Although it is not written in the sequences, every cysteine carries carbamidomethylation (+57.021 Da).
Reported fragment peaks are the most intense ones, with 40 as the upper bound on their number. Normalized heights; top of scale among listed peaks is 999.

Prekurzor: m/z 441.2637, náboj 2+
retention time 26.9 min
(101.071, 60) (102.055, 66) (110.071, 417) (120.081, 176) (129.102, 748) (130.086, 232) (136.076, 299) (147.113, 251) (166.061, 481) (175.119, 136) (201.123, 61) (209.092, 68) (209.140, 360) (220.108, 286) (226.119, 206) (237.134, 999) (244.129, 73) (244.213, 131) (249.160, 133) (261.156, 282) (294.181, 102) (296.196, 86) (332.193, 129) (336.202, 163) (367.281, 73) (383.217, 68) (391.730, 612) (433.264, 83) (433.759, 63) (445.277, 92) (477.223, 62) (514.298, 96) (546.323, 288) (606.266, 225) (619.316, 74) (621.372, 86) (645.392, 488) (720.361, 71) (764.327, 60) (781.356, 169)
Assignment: VHVTLANK [99%]
Modifications: none; Monoisotopic mass: 880.5131 Da; Precursor mass error: -0.2 ppm; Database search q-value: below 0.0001; From protein: 40S ribosomal protein S7 (EHI_140540, B1N3K9); Species: Entamoeba histolytica; Order not fixed by the main ion series: none
Annotation: {"b2": 237.134, "y1-H2O": 129.102, "y7^2": 391.730, "y6": 645.392, "imm H": 110.071, "a2": 209.140, "y5": 546.323, "y2": 261.156, "y1": 147.113, "y1-NH3": 130.086, "b3": 336.202, "y3": 332.193, "y4": 445.277, "b6": 621.372, "y2-NH3": 244.129, "y7-NH3^2": 383.217, "int. VT": 201.123}

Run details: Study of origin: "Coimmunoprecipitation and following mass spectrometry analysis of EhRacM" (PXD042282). The sample was taken from Entamoeba histolytica HM-1:IMSS. Conditions of this sample: strain: HM-1:IMSS; material: trophozoites; genotype: HA-EhRacM overexpression; treatment: DSP crosslinking; medium: BIS medium; extract: anti-HA co-immunoprecipitation eluate. The protease used was trypsin. Acquired on Orbitrap Fusion Lumos.